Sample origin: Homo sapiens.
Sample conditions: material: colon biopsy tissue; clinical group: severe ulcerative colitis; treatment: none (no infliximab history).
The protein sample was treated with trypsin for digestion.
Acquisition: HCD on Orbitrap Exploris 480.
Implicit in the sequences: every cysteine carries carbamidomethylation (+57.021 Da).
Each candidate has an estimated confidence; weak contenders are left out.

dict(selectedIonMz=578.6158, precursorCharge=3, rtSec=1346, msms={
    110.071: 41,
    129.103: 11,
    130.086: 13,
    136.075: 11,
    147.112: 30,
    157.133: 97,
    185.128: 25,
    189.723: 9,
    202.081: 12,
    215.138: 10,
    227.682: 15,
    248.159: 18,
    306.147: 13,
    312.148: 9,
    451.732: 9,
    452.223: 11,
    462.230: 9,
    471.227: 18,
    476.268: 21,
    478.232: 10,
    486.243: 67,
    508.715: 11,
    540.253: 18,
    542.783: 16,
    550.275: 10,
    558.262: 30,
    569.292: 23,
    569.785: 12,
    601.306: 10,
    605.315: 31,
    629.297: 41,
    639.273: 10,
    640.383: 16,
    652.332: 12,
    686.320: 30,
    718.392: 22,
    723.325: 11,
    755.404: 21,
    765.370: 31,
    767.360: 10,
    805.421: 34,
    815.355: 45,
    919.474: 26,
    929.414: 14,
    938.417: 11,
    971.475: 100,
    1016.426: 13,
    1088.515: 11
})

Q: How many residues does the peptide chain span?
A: 16 residues in total.

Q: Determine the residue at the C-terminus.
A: The residue is lysine (K).

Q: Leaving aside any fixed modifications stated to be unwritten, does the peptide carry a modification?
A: None to report.

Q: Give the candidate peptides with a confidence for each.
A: RGEQSAGENSLEDLTK - very strong

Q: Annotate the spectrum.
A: 129.103 = y1-H2O | 130.086 = y1-NH3 | 147.112 = y1 | 202.081 = internal-NS | 215.138 = internal-LT | 248.159 = y2 | 306.147 = b6-H2O²⁺ | 451.732 = y8-NH3²⁺ | 471.227 = b4 | 476.268 = y4 | 508.715 = b10²⁺ | 540.253 = b5-H2O | 558.262 = b5 | 605.315 = y5 | 629.297 = b6 | 686.320 = b7 | 718.392 = y6 | 805.421 = y7 | 815.355 = b8 | 919.474 = y8 | 929.414 = b9 | 1016.426 = b10 | 1088.515 = y10-NH3

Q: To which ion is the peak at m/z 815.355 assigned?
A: For m/z 815.355, the assignment is b8: the first 8 residues (RGEQSAGE), charge 1+.